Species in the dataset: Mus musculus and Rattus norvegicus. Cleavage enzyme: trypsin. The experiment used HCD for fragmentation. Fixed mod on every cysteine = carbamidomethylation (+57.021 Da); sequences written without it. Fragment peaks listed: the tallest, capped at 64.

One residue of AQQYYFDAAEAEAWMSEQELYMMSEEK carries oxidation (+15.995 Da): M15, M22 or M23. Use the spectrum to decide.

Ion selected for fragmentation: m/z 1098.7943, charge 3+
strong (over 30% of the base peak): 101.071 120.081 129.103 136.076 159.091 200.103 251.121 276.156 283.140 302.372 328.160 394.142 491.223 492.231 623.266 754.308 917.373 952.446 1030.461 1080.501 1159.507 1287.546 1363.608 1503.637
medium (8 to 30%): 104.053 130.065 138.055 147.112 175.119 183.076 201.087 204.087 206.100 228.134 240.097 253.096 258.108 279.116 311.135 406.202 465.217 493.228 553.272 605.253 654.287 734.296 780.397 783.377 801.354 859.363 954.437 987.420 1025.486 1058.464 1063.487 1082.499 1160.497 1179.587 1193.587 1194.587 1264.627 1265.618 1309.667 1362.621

It is M15, and not M22, that fits y(6) at 754.308, y(7) at 917.373 and y(12) at 1503.637. Evidence: y(5) at 623.266, y(6) at 754.308 and y(7) at 917.373. Fits M15. Does not fit M23. Answer: M15 (AQQYYFDAAEAEAWM[Oxidation]SEQELYMMSEEK).

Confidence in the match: 0.99
Ion assignments:
immonium Q 101.071
immonium M 104.053
immonium F 120.081
y(1)-18 129.103
y(2)-17(2+) 130.065
immonium Y 136.076
y(1) 147.112
immonium W 159.091
b(2)-17 183.076
b(2) 200.103
int. AE 201.087
int. EQ-18 240.097
int. EQ 258.108
y(2) 276.156
b(3)-17 311.135
b(3) 328.160
int. ELY 406.202
b(4) 491.223
y(4) 492.231
y(4) M+1 493.228
y(5)-18 605.253
y(5) 623.266
b(5) 654.287
y(6) 754.308
b(6) 801.354
y(7) 917.373
b(8) 987.420
y(8) 1030.461
b(9) 1058.464
y(9) 1159.507
y(9) M+1 1160.497
y(10) 1287.546
y(12) 1503.637